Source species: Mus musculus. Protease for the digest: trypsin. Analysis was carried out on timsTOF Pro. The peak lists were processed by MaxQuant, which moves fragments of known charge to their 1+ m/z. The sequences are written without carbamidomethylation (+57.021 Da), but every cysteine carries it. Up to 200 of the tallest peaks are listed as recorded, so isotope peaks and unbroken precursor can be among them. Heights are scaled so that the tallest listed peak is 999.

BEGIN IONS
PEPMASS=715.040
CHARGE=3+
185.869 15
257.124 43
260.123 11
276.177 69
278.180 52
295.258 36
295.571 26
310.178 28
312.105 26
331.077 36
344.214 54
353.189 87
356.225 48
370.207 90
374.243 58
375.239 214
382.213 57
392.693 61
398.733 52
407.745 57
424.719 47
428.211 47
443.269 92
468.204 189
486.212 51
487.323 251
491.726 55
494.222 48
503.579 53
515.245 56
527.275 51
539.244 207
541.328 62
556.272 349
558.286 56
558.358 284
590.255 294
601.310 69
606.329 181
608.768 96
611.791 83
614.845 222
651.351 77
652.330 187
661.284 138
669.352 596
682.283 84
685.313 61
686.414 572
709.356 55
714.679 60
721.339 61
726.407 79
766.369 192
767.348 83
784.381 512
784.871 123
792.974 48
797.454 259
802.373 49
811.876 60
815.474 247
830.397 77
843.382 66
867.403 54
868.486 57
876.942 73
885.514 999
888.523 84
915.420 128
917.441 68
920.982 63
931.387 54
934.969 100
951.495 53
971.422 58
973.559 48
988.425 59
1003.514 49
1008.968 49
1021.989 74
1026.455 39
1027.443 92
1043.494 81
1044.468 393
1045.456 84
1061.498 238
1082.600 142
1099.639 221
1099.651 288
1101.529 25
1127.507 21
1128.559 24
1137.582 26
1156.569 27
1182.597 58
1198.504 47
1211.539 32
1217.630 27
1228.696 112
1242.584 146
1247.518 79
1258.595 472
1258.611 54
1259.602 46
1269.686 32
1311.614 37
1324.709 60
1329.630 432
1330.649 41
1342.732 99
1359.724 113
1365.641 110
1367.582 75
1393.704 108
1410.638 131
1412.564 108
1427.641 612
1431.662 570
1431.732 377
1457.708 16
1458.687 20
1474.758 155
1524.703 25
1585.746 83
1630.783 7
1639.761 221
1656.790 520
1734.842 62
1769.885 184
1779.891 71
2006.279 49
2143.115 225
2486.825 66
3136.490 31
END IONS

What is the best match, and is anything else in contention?
QIQDAIDMEK(hib)AQQALVQK
Probability: 90%
Also possible: -

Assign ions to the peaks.
374.243 is y3, 487.323 is y4, 558.358 is y5, 686.414 is y6, 407.745 is y7 2+, 885.514 is y8, 443.269 is y8 2+, 1099.651 is y9, 1228.696 is y10, 614.845 is y10 2+, 1359.724 is y11, 1474.758 is y12, 951.495 is y16 2+, 370.207 is b3, 556.272 is b5, 669.352 is b6, 784.381 is b7, 915.420 is b8, 1044.468 is b9, 1258.595 is b10, 1329.630 is b11, 1457.708 is b12, 1585.746 is b13, 1656.790 is b14, 1769.885 is b15, 934.969 is b16 2+, 541.328 is y5-NH3, 797.454 is y7-NH3, 868.486 is y8-NH3, 1082.600 is y9-NH3, 606.329 is y10-NH3 2+, 468.204 is b4-NH3, 539.244 is b5-NH3, 651.351 is b6-H2O, 652.330 is b6-NH3, 766.369 is b7-H2O, 767.348 is b7-NH3, 1026.455 is b9-H2O, 1027.443 is b9-NH3, 1311.614 is b11-H2O, 784.871 is b13-NH3 2+, 1639.761 is b14-NH3, 709.356 is p-NH3 3+, 257.124 is internal-QQ, 428.211 is internal-IQDA, 1259.602 is b10 iso1

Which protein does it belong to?
ATP synthase peripheral stalk subunit b, mitochondrial (Atp5pb, Q9CQQ7), residues 145 to 162.

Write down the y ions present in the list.
y3, y4, y5, y6, y7, y8, y9, y10, y11, y12 and y16.